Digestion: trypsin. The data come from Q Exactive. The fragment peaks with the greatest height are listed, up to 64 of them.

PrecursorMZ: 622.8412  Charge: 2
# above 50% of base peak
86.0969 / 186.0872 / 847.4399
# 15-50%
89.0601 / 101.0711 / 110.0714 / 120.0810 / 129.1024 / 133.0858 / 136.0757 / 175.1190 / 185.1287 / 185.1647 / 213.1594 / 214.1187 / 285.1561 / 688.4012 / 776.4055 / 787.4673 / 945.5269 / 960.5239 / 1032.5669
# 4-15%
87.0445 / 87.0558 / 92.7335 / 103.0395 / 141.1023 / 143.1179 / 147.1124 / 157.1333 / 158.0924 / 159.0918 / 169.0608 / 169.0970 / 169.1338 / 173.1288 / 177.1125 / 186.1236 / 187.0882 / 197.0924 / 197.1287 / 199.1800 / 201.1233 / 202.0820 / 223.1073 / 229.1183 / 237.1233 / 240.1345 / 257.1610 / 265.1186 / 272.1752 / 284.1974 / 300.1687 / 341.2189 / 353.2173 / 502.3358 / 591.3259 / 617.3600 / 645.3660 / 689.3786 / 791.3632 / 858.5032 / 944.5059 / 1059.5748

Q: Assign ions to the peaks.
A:
86.0969	imm. L/I
87.0558	imm. N
101.0711	imm. Q
157.1333	int LA-CO
158.0924	a2
159.0918	imm. W
169.0608	b2-NH3
175.1190	y1
185.1287	int LA
185.1647	int VL-CO
186.0872	b2
186.1236	int NV-CO
187.0882	b2 iso1
213.1594	int VL
214.1187	int NV
257.1610	a3
272.1752	int LW-CO
284.1974	int VLA
285.1561	b3
300.1687	int LW
689.3786	y5
776.4055	y6
847.4399	y7
960.5239	y8

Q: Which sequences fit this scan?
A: ANVLASSQLWR (prob. 99%)

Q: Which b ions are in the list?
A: b2 and b3.

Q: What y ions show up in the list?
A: y1, y5, y6, y7 and y8.

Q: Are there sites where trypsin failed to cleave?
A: None.